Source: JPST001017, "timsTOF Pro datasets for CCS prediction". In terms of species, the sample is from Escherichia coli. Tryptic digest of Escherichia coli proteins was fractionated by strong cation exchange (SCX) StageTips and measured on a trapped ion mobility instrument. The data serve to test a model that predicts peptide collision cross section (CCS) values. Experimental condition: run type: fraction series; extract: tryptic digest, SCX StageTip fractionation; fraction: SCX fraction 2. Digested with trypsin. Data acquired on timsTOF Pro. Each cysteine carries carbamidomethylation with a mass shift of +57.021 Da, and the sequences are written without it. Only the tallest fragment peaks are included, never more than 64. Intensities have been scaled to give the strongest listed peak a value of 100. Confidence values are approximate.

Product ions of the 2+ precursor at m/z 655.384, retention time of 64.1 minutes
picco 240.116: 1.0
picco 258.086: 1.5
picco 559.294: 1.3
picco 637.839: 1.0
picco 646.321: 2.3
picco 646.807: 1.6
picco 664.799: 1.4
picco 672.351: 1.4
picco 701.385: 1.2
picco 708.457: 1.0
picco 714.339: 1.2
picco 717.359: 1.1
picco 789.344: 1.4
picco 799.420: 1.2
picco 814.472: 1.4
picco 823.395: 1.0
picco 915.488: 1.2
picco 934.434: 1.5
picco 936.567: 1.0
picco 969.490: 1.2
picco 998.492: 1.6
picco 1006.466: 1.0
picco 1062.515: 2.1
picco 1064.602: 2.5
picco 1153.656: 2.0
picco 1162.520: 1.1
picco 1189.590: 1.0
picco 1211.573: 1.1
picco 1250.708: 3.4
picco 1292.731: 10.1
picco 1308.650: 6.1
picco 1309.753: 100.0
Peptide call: RPEIIAAIAEAR (probable, 90%)
Modified residues: none; Bonds covered: 4 of 11; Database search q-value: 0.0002; Measured neutral mass: 1308.753 Da; Stretches of unproven order: P2-I4, A6-E10, A11-R12
Peak assignments: 701.385 [y7], 814.472 [y8], 1064.602 [b10], 1153.656 [y11], 1309.753 [precursor]